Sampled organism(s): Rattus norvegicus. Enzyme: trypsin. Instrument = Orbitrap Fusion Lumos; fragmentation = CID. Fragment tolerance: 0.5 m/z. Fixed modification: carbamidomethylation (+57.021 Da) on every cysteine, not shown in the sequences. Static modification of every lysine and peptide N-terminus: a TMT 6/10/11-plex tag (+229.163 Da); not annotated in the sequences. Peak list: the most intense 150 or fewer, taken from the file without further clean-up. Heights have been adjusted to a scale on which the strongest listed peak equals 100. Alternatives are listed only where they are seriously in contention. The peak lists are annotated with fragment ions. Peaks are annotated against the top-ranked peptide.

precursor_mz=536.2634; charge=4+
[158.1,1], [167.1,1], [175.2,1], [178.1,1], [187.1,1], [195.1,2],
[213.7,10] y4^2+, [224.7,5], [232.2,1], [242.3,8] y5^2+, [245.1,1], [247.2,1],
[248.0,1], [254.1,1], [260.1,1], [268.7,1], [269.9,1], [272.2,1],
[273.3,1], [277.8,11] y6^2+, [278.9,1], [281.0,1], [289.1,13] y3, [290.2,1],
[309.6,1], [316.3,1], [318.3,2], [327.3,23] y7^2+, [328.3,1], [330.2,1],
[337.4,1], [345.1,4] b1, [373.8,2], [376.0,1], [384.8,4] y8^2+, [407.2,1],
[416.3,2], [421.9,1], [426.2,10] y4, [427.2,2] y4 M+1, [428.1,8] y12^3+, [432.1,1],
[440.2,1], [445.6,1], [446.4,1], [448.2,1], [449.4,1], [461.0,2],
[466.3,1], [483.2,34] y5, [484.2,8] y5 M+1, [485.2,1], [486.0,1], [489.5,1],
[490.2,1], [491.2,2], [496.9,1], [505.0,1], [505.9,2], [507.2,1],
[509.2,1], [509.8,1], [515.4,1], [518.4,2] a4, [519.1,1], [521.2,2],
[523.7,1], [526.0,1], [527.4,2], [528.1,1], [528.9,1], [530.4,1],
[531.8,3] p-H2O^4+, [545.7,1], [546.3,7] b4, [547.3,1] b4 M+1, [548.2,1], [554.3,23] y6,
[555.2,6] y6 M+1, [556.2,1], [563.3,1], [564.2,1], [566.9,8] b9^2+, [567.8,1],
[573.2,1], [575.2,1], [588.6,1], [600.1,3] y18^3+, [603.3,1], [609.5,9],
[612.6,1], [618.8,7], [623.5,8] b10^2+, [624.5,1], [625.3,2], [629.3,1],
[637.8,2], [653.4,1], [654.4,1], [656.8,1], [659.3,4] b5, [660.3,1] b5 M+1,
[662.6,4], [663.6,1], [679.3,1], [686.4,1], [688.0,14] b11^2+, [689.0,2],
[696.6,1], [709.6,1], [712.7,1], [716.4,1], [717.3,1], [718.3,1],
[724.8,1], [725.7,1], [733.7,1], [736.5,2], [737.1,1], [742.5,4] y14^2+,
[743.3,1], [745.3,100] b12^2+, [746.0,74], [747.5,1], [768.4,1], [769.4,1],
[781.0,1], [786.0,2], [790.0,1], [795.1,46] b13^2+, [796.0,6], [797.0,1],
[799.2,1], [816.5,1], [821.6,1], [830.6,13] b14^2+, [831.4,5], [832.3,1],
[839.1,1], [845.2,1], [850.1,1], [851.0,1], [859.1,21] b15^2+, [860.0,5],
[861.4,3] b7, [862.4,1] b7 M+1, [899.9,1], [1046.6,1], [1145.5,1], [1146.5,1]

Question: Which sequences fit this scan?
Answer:
* DSGGISDRDLEDVAGHGGR	0.99

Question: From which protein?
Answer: Cd99 protein (Cd99, B4F7A5), residues 89 to 107.